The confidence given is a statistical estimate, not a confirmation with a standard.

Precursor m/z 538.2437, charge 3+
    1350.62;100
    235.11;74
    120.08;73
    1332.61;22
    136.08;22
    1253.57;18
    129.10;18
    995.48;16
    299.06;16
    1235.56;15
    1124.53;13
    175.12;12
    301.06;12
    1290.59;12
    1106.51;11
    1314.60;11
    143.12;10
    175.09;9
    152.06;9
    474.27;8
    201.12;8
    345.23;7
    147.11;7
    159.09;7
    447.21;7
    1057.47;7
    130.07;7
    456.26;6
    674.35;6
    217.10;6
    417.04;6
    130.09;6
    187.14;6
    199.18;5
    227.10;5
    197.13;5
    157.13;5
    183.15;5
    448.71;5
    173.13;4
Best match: DFPEEVAIAEELGR with a calcium ion in place of two protons (+37.947 Da) (unlocalised) (90%)
Organism: Mus musculus
Ion assignments: 1350.62 is y12+, 235.11 is a2+, 120.08 is immonium F, 1332.61 is y12-H2O+, 1253.57 is y11+, 995.48 is y9+, 1235.56 is y11-H2O+, 1124.53 is y10+, 175.12 is y1+, 1106.51 is y10-H2O+, 474.27 is y4+, 345.23 is y3+, 456.26 is y4-H2O+, 227.10 is internal PE, 448.71 is y8++

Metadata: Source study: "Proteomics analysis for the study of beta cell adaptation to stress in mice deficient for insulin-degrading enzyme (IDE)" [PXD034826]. Species of origin: Mus musculus. The sample: strain: NOD; material: pancreatic islets. Proteolysis: trypsin. Data were collected on timsTOF. Processing: isotope clusters collapsed and converted to charge 1; other peaks left as measured.